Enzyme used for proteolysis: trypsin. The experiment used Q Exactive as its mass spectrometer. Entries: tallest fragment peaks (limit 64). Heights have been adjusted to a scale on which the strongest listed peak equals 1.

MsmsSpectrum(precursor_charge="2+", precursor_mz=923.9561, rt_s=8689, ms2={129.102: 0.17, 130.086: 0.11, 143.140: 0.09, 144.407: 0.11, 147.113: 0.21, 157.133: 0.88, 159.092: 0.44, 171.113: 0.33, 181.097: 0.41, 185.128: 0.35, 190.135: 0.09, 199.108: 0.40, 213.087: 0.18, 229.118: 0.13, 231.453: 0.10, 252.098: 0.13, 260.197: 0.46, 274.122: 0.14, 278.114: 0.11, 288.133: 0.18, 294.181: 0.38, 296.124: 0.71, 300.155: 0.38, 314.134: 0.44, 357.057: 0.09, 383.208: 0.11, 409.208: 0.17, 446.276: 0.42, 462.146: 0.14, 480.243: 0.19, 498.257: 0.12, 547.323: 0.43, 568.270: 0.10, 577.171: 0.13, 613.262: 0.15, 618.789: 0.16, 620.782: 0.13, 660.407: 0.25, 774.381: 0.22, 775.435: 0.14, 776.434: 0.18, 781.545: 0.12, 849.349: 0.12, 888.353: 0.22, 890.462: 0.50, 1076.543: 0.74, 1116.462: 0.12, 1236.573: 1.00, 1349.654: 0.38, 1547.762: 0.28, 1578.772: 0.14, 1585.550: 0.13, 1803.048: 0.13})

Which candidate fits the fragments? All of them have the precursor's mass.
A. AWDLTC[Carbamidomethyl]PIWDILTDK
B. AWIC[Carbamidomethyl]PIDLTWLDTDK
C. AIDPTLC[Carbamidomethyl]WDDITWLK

Candidate C, AIDPTLC[Carbamidomethyl]WDDITWLK.

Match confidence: very strong, 99%
Fragment annotation: 129.102 is y1-H2O, 130.086 is y1-NH3, 147.113 is y1, 157.133 is a2, 159.092 is immonium W, 171.113 is internal-PT-CO, 181.097 is internal-PT-H2O, 185.128 is b2, 199.108 is internal-PT, 213.087 is internal-DP, 229.118 is internal-ID, 260.197 is y2, 274.122 is internal-LC[Carbamidomethyl], 288.133 is internal-TW, 296.124 is internal-DPT-H2O, 300.155 is b3, 314.134 is internal-DPT, 446.276 is y3, 462.146 is internal-C[Carbamidomethyl]WD, 480.243 is b5-H2O, 498.257 is b5, 547.323 is y4, 577.171 is internal-C[Carbamidomethyl]WDD, 618.789 is y9++, 660.407 is y5, 774.381 is y12++, 775.435 is y6, 890.462 is y7, 1076.543 is y8, 1236.573 is y9, 1349.654 is y10, 1547.762 is y12